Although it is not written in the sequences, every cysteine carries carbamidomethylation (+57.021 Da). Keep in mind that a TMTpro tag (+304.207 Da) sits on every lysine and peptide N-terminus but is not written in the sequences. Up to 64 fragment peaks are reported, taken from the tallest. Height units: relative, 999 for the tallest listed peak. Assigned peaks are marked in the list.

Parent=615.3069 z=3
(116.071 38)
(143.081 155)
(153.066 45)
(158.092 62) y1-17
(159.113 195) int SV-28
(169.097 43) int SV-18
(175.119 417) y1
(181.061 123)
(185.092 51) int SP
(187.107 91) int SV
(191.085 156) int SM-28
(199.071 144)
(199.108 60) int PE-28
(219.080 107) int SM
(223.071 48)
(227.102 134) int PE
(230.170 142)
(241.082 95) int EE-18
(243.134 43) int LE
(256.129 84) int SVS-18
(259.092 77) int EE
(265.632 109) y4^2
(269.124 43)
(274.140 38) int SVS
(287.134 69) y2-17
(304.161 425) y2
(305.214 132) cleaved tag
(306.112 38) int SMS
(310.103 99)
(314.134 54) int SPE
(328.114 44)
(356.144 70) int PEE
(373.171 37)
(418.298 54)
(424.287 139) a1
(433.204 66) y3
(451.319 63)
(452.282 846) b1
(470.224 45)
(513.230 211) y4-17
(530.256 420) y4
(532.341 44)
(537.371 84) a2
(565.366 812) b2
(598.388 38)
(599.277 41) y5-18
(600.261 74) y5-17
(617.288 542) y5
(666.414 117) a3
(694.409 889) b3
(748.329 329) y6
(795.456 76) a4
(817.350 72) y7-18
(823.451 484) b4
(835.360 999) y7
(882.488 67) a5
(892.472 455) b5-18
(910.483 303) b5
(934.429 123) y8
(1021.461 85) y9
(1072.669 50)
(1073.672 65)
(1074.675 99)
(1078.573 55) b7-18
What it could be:
- FLEESVSMSPEER - 0.99
Chemical formula: C73[13C]7H127N17[15N]2O28S
Bonds covered: 12 of 12
Source protein: Ubiquitin carboxyl-terminal hydrolase isozyme L3 (UCHL3, P15374)

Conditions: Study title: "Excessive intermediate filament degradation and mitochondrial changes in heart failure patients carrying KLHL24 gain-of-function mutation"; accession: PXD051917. Sample from Homo sapiens. The enzyme used for digestion was trypsin. Fragmentation was carried out by HCD, with Orbitrap Exploris 480 as the instrument.